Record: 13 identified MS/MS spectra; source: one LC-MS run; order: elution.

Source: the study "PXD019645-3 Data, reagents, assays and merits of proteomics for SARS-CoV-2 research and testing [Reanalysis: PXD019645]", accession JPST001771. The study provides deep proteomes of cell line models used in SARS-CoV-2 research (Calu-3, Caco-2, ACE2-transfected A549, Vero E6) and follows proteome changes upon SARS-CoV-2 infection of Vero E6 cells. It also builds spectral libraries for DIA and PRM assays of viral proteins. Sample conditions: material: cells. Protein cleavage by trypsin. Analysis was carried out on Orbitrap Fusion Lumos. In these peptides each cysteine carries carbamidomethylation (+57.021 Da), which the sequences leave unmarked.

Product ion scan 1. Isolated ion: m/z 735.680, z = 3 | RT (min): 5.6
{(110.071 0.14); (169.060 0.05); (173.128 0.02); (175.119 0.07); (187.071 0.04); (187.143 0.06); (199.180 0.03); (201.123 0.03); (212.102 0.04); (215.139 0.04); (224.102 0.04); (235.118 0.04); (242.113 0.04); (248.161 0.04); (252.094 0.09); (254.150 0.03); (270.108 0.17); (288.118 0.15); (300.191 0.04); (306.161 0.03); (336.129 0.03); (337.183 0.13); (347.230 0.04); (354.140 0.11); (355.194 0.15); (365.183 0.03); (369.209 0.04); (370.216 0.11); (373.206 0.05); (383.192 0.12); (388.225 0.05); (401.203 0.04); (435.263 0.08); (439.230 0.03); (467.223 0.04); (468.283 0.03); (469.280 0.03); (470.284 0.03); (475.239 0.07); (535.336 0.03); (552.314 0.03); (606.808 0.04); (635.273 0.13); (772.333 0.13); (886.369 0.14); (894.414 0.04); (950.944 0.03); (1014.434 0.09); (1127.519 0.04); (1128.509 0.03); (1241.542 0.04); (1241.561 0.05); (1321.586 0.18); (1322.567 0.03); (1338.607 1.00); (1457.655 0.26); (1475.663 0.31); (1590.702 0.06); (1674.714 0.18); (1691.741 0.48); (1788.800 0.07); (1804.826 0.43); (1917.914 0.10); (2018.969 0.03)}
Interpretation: EGTLITDHPNIQNHCHYR, 99%
Modifications: only the fixed ones; Calculated monoisotopic mass: 2204.0181 Da; Bond coverage: 15 of 17; Observed mass: 2204.018 Da
Peak assignments:
- 110.071: imm H
- 169.060: b(2)-H2O
- 175.119: y(1)
- 187.071: b(2)
- 187.143: TL-CO internal
- 212.102: PN internal
- 215.139: TL internal
- 235.118: HP internal
- 270.108: b(3)-H2O
- 288.118: b(3)
- 336.129: TDH-H2O internal
- 354.140: TDH internal
- 373.206: a(4)
- 383.192: b(4)-H2O
- 401.203: b(4)
- 467.223: ITDH internal
- 475.239: y(3)
- 635.273: y(4)
- 772.333: y(5)
- 886.369: y(6)
- 894.414: y(14)-NH3^2+
- 950.944: y(15)-NH3^2+
- 1014.434: y(7)
- 1127.519: y(8)
- 1241.561: y(9)
- 1321.586: y(10)-NH3
- 1338.607: y(10)
- 1475.663: y(11)
- 1590.702: y(12)
- 1674.714: y(13)-NH3
- 1691.741: y(13)
- 1804.826: y(14)
- 1917.914: y(15)
- 2018.969: y(16)

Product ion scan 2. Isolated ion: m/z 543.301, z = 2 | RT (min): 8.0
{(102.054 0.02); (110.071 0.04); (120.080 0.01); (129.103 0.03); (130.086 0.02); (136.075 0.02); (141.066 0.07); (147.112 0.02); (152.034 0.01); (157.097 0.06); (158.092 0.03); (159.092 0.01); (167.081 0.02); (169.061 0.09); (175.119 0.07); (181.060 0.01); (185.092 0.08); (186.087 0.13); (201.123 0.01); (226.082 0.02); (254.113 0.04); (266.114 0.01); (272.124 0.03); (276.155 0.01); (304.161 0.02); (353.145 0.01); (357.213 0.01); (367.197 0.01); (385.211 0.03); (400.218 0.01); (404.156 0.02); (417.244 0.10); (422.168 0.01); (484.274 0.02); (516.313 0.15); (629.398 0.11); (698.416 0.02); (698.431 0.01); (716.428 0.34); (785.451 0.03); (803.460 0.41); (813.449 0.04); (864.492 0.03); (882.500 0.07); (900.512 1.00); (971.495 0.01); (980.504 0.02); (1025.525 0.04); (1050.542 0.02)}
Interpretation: ANPSSLVLER, 99%
Modifications: none; Calculated monoisotopic mass: 1084.5877 Da; Bond coverage: 8 of 9; Observed mass: 1084.587 Da
Peak assignments:
- 102.054: imm E
- 157.097: PS-CO internal
- 158.092: a(2)
- 167.081: PS-H2O internal
- 169.061: b(2)-NH3
- 175.119: y(1)
- 185.092: PS internal
- 186.087: b(2)
- 201.123: SL internal
- 254.113: PSS-H2O internal
- 266.114: b(3)-NH3
- 272.124: PSS internal
- 304.161: y(2)
- 353.145: b(4)-NH3
- 400.218: y(3)-NH3
- 417.244: y(3)
- 484.274: PSSLV internal
- 516.313: y(4)
- 629.398: y(5)
- 698.416: y(6)-H2O
- 716.428: y(6)
- 785.451: y(7)-H2O
- 803.460: y(7)
- 882.500: y(8)-H2O
- 900.512: y(8)

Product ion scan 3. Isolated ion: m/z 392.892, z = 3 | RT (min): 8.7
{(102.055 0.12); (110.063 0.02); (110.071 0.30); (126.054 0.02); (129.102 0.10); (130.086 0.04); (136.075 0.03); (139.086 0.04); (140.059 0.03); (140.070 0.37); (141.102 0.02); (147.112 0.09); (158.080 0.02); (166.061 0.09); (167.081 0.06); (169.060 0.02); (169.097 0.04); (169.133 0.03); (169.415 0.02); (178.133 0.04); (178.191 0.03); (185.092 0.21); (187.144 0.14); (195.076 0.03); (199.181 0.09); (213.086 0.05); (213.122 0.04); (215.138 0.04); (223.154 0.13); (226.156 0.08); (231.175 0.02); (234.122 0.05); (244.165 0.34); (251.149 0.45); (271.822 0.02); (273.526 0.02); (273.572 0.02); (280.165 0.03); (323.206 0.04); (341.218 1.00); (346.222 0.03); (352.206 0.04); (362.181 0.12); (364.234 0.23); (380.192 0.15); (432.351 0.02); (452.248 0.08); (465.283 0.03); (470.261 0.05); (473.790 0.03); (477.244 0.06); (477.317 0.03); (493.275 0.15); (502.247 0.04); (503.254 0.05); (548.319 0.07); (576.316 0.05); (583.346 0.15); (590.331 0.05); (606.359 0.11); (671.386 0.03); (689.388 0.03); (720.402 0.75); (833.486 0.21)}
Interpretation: ETLLHLEPPK, 99%
Modifications: none; Calculated monoisotopic mass: 1175.6550 Da; Bond coverage: 8 of 9; Observed mass: 1175.654 Da
Peak assignments:
- 102.055: a(1)
- 110.071: imm H
- 129.102: y(1)-H2O
- 130.086: y(1)-NH3
- 147.112: y(1)
- 187.144: TL-CO internal
- 213.086: b(2)-H2O
- 215.138: TL internal
- 223.154: LH-CO internal
- 226.156: y(2)-H2O
- 244.165: y(2)
- 251.149: LH internal
- 323.206: y(3)-H2O
- 341.218: y(3)
- 362.181: HLE-H2O internal
- 364.234: LLH internal
- 380.192: HLE internal
- 452.248: y(4)-H2O
- 465.283: TLLH internal
- 470.261: y(4)
- 473.790: y(8)^2+
- 477.244: HLEP internal
- 477.317: LLHL internal
- 493.275: LHLE internal
- 576.316: b(5)-H2O
- 583.346: y(5)
- 720.402: y(6)
- 833.486: y(7)

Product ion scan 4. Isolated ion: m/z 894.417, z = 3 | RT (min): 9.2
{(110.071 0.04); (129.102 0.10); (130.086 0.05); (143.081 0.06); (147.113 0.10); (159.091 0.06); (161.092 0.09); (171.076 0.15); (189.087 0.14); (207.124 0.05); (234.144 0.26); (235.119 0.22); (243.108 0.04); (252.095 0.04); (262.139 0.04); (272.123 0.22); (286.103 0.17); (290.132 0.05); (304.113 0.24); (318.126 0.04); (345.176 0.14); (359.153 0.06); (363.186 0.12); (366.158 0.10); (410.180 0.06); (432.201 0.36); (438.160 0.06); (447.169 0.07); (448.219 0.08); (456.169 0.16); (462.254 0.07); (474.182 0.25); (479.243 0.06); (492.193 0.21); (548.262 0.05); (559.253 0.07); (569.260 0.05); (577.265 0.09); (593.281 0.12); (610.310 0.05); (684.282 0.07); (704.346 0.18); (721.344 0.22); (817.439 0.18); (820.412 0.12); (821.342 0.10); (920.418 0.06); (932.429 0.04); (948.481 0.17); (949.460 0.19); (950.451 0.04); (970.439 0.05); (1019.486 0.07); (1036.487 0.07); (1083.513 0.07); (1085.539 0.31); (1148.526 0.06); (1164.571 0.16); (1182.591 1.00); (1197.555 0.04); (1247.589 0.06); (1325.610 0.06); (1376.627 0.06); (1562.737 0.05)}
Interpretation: QSATSATSSNALWEVEVVHHDPCR, 90%
Modifications: only the fixed ones; Calculated monoisotopic mass: 2680.2300 Da; Bond coverage: 9 of 23; Observed mass: 2680.229 Da
Peak assignments:
- 110.071: imm H
- 159.091: imm W
- 318.126: y(2)-NH3
- 432.201: y(3)
- 684.282: y(5)
- 821.342: y(6)
- 920.418: y(7)
- 1019.486: y(8)
- 1148.526: y(9)
- 1247.589: y(10)
- 1376.627: y(11)
- 1562.737: y(12)

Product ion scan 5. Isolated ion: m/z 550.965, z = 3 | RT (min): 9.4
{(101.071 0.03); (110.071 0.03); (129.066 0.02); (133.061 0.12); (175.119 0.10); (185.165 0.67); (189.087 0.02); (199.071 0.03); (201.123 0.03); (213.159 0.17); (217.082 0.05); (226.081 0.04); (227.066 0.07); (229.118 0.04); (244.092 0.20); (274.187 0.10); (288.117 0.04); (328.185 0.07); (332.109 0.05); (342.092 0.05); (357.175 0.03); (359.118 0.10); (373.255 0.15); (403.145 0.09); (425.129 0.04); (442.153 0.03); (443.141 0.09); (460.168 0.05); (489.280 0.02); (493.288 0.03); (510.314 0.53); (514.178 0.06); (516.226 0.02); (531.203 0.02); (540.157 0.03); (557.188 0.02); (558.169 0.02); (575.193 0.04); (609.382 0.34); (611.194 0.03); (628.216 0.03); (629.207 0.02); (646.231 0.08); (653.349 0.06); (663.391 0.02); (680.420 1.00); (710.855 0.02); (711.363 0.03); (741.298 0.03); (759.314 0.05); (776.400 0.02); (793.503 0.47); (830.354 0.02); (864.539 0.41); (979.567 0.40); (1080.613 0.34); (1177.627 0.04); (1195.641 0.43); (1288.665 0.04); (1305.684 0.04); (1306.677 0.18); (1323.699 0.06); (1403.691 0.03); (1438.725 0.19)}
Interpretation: VLDQDTDAIAVHVVR, 99%
Modifications: none; Calculated monoisotopic mass: 1649.8737 Da; Bond coverage: 13 of 14; Observed mass: 1649.873 Da
Peak assignments:
- 101.071: imm Q
- 110.071: imm H
- 175.119: y(1)
- 185.165: a(2)
- 189.087: DT-CO internal
- 199.071: DT-H2O internal
- 201.123: LD-CO internal
- 213.159: b(2)
- 217.082: DT internal
- 229.118: LD internal
- 244.092: DQ internal
- 274.187: y(2)
- 288.117: TDA internal
- 328.185: b(3)
- 332.109: DTD internal
- 357.175: LDQ internal
- 359.118: DQD internal
- 373.255: y(3)
- 403.145: DTDA internal
- 460.168: DQDT internal
- 493.288: y(4)-NH3
- 510.314: y(4)
- 609.382: y(5)
- 653.349: y(12)-H2O^2+
- 663.391: y(6)-NH3
- 680.420: y(6)
- 710.855: y(13)-H2O^2+
- 711.363: y(13)-H2O^2+ isotope
- 793.503: y(7)
- 864.539: y(8)
- 979.567: y(9)
- 1080.613: y(10)
- 1177.627: y(11)-H2O
- 1195.641: y(11)
- 1305.684: y(12)-H2O
- 1306.677: y(12)-NH3
- 1323.699: y(12)
- 1438.725: y(13)

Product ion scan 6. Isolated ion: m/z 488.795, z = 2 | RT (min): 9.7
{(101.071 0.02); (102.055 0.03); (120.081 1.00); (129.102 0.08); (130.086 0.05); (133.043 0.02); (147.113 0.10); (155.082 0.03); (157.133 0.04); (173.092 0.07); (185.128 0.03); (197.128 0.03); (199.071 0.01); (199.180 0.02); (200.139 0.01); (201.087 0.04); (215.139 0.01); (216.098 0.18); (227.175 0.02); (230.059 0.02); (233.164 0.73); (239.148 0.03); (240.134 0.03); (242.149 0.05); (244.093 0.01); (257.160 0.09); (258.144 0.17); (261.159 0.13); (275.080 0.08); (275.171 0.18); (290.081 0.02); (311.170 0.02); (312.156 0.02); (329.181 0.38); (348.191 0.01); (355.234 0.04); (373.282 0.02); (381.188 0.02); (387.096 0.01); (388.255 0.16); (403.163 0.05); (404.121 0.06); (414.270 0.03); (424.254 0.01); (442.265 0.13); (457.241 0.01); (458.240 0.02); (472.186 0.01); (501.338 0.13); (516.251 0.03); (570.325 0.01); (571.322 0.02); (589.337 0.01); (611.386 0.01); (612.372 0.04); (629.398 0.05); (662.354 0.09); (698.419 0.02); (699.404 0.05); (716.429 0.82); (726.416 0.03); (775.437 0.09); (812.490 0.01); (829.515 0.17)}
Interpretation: FLSQLIQK, 99%
Modifications: none; Calculated monoisotopic mass: 975.5753 Da; Bond coverage: 7 of 7; Observed mass: 975.575 Da
Peak assignments:
- 101.071: imm Q
- 120.081: imm F
- 129.102: y(1)-H2O
- 130.086: y(1)-NH3
- 147.113: y(1)
- 199.180: LI-CO internal
- 216.098: SQ internal
- 227.175: LI internal
- 233.164: a(2)
- 242.149: QL internal
- 257.160: y(2)-H2O
- 258.144: y(2)-NH3
- 261.159: b(2)
- 275.171: y(2)
- 311.170: LSQ-H2O internal
- 329.181: LSQ internal
- 348.191: b(3)
- 355.234: QLI internal
- 388.255: y(3)
- 442.265: LSQL internal
- 458.240: b(4)-H2O
- 501.338: y(4)
- 571.322: b(5)-H2O
- 589.337: b(5)
- 612.372: y(5)-NH3
- 629.398: y(5)
- 698.419: y(6)-H2O
- 699.404: y(6)-NH3
- 716.429: y(6)
- 812.490: y(7)-NH3
- 829.515: y(7)

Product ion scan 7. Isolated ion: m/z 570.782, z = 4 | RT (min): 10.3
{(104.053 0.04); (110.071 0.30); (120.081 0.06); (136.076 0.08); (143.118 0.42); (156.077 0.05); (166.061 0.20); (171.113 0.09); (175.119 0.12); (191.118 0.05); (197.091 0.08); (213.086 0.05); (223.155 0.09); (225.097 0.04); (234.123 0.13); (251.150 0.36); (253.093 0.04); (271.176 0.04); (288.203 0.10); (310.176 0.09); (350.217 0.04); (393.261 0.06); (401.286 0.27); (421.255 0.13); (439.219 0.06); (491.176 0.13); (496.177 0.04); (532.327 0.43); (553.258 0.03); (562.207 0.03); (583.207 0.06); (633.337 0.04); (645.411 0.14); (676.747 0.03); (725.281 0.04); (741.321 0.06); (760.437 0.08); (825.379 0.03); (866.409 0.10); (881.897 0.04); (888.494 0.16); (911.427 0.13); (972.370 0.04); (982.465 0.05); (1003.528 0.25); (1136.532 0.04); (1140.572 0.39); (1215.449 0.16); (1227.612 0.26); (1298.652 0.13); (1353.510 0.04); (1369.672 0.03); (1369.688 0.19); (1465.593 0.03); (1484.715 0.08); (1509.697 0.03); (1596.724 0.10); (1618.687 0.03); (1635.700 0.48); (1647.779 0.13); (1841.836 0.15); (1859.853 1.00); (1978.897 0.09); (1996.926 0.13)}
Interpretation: AVIHPDYDAASHDQDIMLLR, 99%
Modifications: none; Calculated monoisotopic mass: 2279.1005 Da; Bond coverage: 17 of 19; Observed mass: 2279.099 Da
Peak assignments:
- 104.053: imm M
- 110.071: imm H
- 136.076: imm Y
- 143.118: a(2)
- 171.113: b(2)
- 175.119: y(1)
- 213.086: PD internal
- 223.155: IH-CO internal
- 225.097: SH internal
- 251.150: IH internal
- 253.093: HD internal
- 271.176: y(2)-NH3
- 288.203: y(2)
- 350.217: VIH internal
- 393.261: a(4)
- 401.286: y(3)
- 421.255: b(4)
- 491.176: PDYD internal
- 496.177: HDQD internal
- 532.327: y(4)
- 633.337: b(6)
- 645.411: y(5)
- 760.437: y(6)
- 888.494: y(7)
- 911.427: b(8)
- 982.465: b(9)
- 1003.528: y(8)
- 1140.572: y(9)
- 1227.612: y(10)
- 1298.652: y(11)
- 1369.688: y(12)
- 1484.715: y(13)
- 1618.687: b(15)-NH3
- 1635.700: b(15)
- 1647.779: y(14)
- 1841.836: y(16)-H2O
- 1859.853: y(16)
- 1978.897: y(17)-H2O
- 1996.926: y(17)

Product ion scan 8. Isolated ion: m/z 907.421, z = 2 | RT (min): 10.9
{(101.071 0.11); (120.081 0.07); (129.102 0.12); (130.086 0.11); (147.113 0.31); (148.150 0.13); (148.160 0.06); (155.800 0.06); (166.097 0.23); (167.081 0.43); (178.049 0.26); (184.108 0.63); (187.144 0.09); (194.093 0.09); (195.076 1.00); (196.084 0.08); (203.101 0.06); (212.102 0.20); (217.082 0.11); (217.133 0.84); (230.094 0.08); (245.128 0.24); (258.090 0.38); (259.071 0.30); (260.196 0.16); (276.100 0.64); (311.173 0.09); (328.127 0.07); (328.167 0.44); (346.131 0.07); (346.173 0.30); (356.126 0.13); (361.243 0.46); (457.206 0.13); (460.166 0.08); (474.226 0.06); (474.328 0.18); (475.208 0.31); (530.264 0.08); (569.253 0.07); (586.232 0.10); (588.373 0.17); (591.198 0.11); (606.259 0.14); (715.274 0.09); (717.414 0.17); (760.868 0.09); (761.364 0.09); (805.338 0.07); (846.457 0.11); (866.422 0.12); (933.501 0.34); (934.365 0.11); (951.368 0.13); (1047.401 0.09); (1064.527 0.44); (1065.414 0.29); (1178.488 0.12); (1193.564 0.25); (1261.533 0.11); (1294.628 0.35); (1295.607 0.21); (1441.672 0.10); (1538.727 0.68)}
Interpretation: QM(ox)PFTEMSEENITIK, 99%
Modifications: oxidation on M2; Calculated monoisotopic mass: 1812.8274 Da; Bond coverage: 12 of 14; Observed mass: 1812.827 Da
Peak assignments:
- 101.071: a(1)
- 120.081: imm F
- 129.102: y(1)-H2O
- 130.086: y(1)-NH3
- 147.113: y(1)
- 212.102: b(2)-CH4SO
- 217.082: SE internal
- 217.133: PF-CO internal
- 245.128: PF internal
- 258.090: b(2)-H2O
- 259.071: b(2)-NH3
- 260.196: y(2)
- 276.100: b(2)
- 328.167: PFT-H2O internal
- 346.173: PFT internal
- 356.126: b(3)-NH3
- 361.243: y(3)
- 460.166: SEEN internal
- 474.328: y(4)
- 588.373: y(5)
- 606.259: PFTEM internal
- 717.414: y(6)
- 760.868: y(13)-H2O^2+
- 761.364: y(13)-NH3^2+
- 846.457: y(7)
- 951.368: b(8)-NH3
- 1064.527: y(9)
- 1193.564: y(10)
- 1294.628: y(11)
- 1441.672: y(12)
- 1538.727: y(13)

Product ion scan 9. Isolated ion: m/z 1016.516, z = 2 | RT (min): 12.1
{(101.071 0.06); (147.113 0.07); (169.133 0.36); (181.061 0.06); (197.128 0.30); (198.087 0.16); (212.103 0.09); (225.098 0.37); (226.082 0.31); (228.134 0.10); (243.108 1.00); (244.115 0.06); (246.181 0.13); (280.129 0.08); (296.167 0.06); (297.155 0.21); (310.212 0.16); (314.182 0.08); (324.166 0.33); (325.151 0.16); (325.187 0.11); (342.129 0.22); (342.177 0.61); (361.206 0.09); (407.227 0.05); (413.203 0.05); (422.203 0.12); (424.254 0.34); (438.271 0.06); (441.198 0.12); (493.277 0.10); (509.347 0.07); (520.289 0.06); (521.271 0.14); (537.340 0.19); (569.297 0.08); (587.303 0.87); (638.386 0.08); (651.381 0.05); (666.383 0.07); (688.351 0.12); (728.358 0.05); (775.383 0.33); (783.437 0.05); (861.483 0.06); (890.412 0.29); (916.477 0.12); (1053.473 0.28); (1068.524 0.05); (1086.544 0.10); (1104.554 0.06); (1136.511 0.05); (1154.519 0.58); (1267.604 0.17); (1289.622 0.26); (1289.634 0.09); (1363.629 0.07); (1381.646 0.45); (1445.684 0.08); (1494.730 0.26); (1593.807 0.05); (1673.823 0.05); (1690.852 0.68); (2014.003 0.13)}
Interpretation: QNVPVINITYDSTPEDVK, 99%
Modifications: none; Calculated monoisotopic mass: 2031.0161 Da; Bond coverage: 15 of 17; Observed mass: 2031.017 Da
Peak assignments:
- 101.071: a(1)
- 147.113: y(1)
- 169.133: VP-CO internal
- 197.128: VP internal
- 225.098: b(2)-H2O
- 226.082: b(2)-NH3
- 228.134: IN internal
- 243.108: b(2)
- 246.181: y(2)
- 310.212: PVI internal
- 314.182: a(3)
- 324.166: b(3)-H2O
- 325.151: b(3)-NH3
- 342.129: PED internal
- 342.177: b(3)
- 361.206: y(3)
- 422.203: b(4)-NH3
- 424.254: PVIN internal
- 441.198: PEDV internal
- 520.289: b(5)-H2O
- 521.271: b(5)-NH3
- 537.340: PVINI internal
- 569.297: y(5)-H2O
- 587.303: y(5)
- 638.386: PVINIT internal
- 651.381: b(6)
- 688.351: y(6)
- 775.383: y(7)
- 861.483: b(8)-NH3
- 890.412: y(8)
- 1053.473: y(9)
- 1136.511: y(10)-H2O
- 1154.519: y(10)
- 1267.604: y(11)
- 1363.629: y(12)-H2O
- 1381.646: y(12)
- 1494.730: y(13)
- 1593.807: y(14)
- 1673.823: y(15)-NH3
- 1690.852: y(15)

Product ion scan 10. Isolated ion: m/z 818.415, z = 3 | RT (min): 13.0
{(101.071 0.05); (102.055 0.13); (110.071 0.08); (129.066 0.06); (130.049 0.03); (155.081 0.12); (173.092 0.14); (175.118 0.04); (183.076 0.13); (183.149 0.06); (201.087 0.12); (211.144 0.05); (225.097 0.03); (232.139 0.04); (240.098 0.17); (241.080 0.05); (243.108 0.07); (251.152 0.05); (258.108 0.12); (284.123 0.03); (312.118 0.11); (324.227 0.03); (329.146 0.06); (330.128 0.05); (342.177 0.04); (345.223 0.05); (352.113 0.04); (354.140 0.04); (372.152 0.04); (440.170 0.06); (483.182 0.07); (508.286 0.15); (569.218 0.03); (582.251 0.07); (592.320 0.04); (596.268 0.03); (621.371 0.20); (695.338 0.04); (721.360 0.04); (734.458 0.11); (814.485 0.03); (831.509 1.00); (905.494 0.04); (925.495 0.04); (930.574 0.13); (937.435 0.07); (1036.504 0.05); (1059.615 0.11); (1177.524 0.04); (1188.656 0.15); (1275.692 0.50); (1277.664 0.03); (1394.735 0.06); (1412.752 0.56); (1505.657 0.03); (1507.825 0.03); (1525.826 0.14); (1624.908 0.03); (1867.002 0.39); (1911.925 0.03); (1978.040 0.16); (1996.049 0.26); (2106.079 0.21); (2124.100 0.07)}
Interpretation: EAEQEGGQVLHSEEVPLLYLGR, 99%
Modifications: none; Calculated monoisotopic mass: 2452.2234 Da; Bond coverage: 19 of 21; Observed mass: 2452.223 Da
Peak assignments:
- 101.071: imm Q
- 102.055: a(1)
- 110.071: imm H
- 173.092: a(2)
- 175.118: y(1)
- 183.076: b(2)-H2O
- 183.149: PL-CO internal
- 201.087: b(2)
- 211.144: PL internal
- 225.097: HS internal
- 232.139: y(2)
- 240.098: EQ-H2O internal
- 243.108: GGQ internal
- 251.152: LH internal
- 258.108: EQ internal
- 312.118: b(3)-H2O
- 324.227: PLL internal
- 329.146: AEQ internal
- 330.128: b(3)
- 342.177: GGQV internal
- 345.223: y(3)
- 354.140: HSE internal
- 372.152: QEGG internal
- 483.182: HSEE internal
- 508.286: y(4)
- 569.218: b(5)-H2O
- 621.371: y(5)
- 734.458: y(6)
- 814.485: y(7)-NH3
- 831.509: y(7)
- 905.494: y(16)^2+
- 925.495: y(17)-NH3^2+
- 930.574: y(8)
- 1059.615: y(9)
- 1188.656: y(10)
- 1275.692: y(11)
- 1394.735: y(12)-H2O
- 1412.752: y(12)
- 1505.657: b(14)-H2O
- 1507.825: y(13)-H2O
- 1525.826: y(13)
- 1624.908: y(14)
- 1867.002: y(17)
- 1978.040: y(18)-H2O
- 1996.049: y(18)
- 2106.079: y(19)-H2O
- 2124.100: y(19)

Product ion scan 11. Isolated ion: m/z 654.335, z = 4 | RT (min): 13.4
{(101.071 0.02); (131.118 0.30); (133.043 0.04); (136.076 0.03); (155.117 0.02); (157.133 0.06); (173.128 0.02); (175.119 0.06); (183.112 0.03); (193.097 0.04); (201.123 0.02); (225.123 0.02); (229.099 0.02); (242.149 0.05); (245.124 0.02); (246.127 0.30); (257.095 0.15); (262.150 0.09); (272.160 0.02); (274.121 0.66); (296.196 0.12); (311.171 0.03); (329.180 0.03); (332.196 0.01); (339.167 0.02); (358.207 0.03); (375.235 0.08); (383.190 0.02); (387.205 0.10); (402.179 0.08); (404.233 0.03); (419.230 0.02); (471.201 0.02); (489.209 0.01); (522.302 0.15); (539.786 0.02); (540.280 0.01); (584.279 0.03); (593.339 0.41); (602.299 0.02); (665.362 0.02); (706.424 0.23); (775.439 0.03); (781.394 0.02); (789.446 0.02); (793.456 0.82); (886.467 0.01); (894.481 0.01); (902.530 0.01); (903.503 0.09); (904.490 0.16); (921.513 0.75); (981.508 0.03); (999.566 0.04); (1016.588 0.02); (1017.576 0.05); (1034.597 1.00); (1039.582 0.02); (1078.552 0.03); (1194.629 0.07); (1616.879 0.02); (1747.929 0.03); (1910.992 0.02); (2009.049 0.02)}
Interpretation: GYLCLPYMALQQHHLLSDVTVR, 90%
Modifications: only the fixed ones; Calculated monoisotopic mass: 2613.3196 Da; Bond coverage: 8 of 21; Observed mass: 2613.311 Da
Peak assignments:
- 101.071: imm Q
- 133.043: imm C(cam)
- 136.076: imm Y
- 175.119: y(1)
- 193.097: a(2)
- 358.207: y(3)-NH3
- 375.235: y(3)
- 789.446: y(7)
- 902.530: y(8)
- 1039.582: y(9)
- 1616.879: y(14)
- 1747.929: y(15)
- 1910.992: y(16)

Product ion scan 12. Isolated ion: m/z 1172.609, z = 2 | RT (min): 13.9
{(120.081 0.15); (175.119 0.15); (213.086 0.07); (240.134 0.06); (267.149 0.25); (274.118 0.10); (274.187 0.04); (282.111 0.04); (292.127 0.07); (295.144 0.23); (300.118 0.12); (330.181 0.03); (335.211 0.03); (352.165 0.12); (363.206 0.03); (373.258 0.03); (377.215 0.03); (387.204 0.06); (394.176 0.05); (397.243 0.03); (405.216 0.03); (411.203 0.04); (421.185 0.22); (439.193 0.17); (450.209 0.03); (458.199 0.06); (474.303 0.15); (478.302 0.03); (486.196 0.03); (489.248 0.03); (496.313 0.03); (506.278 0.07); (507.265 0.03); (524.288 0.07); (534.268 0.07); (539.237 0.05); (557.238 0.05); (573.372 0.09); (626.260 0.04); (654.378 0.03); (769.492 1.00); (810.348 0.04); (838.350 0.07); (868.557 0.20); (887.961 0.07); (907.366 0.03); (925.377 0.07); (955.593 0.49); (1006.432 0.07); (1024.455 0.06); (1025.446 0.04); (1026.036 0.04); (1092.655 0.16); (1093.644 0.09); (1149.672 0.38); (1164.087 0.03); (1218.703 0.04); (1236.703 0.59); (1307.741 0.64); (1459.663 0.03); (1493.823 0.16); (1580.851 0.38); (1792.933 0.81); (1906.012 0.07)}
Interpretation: FFGSLPDSWASGHSVPVVTVVR, 99%
Modifications: none; Calculated monoisotopic mass: 2343.2012 Da; Bond coverage: 18 of 21; Observed mass: 2343.203 Da
Peak assignments:
- 120.081: imm F
- 175.119: y(1)
- 213.086: PD internal
- 267.149: a(2)
- 274.118: SW internal
- 274.187: y(2)
- 292.127: FGS internal
- 295.144: b(2)
- 300.118: PDS internal
- 352.165: b(3)
- 373.258: y(3)
- 397.243: PVVT internal
- 405.216: FGSL internal
- 411.203: a(4)
- 421.185: b(4)-H2O
- 439.193: b(4)
- 474.303: y(4)
- 486.196: PDSW internal
- 496.313: PVVTV internal
- 534.268: b(5)-H2O
- 557.238: PDSWA internal
- 573.372: y(5)
- 654.378: y(13)^2+
- 769.492: y(7)
- 868.557: y(8)
- 887.961: y(17)-H2O^2+
- 955.593: y(9)
- 1092.655: y(10)
- 1149.672: y(11)
- 1164.087: precursor-NH3^2+
- 1218.703: y(12)-H2O
- 1236.703: y(12)
- 1307.741: y(13)
- 1493.823: y(14)
- 1580.851: y(15)
- 1792.933: y(17)
- 1906.012: y(18)

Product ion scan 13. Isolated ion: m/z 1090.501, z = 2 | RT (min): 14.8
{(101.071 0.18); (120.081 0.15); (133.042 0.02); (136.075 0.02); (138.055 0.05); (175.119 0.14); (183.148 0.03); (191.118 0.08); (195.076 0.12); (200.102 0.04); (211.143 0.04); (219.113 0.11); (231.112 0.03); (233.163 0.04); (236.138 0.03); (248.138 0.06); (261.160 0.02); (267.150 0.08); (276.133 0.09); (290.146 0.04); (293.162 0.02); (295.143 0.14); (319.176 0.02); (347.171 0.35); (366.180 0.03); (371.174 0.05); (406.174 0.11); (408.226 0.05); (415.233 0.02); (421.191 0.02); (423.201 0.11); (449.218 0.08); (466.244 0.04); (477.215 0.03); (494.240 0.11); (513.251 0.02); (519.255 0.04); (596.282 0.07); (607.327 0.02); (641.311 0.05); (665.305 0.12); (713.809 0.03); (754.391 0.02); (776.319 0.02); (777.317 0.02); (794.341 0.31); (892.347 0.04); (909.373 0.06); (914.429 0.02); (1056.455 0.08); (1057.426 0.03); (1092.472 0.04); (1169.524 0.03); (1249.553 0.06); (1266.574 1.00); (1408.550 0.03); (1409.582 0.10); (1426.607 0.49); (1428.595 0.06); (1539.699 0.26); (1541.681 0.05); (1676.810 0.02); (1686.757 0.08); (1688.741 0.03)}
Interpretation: FAQFFLCPLFDESCKDR, 99%
Modifications: only the fixed ones; Calculated monoisotopic mass: 2178.9867 Da; Bond coverage: 12 of 16; Observed mass: 2178.987 Da
Peak assignments:
- 101.071: imm Q
- 120.081: imm F
- 133.042: imm C(cam)
- 175.119: y(1)
- 183.148: PL-CO internal
- 191.118: a(2)
- 200.102: AQ internal
- 211.143: PL internal
- 219.113: b(2)
- 233.163: FL-CO internal
- 248.138: QF-CO internal
- 261.160: FL internal
- 267.150: FF-CO internal
- 276.133: QF internal
- 290.146: y(2)
- 295.143: FF internal
- 319.176: a(3)
- 347.171: b(3)
- 371.174: LCP internal
- 408.226: FFL internal
- 421.191: FLC internal
- 423.201: QFF internal
- 466.244: a(4)
- 477.215: b(4)-NH3
- 494.240: b(4)
- 641.311: b(5)
- 665.305: y(5)
- 713.809: y(11)^2+
- 754.391: b(6)
- 777.317: y(6)-NH3
- 794.341: y(6)
- 892.347: y(7)-NH3
- 909.373: y(7)
- 914.429: b(7)
- 1169.524: y(9)
- 1249.553: y(10)-NH3
- 1266.574: y(10)
- 1409.582: y(11)-NH3
- 1426.607: y(11)
- 1539.699: y(12)
- 1686.757: y(13)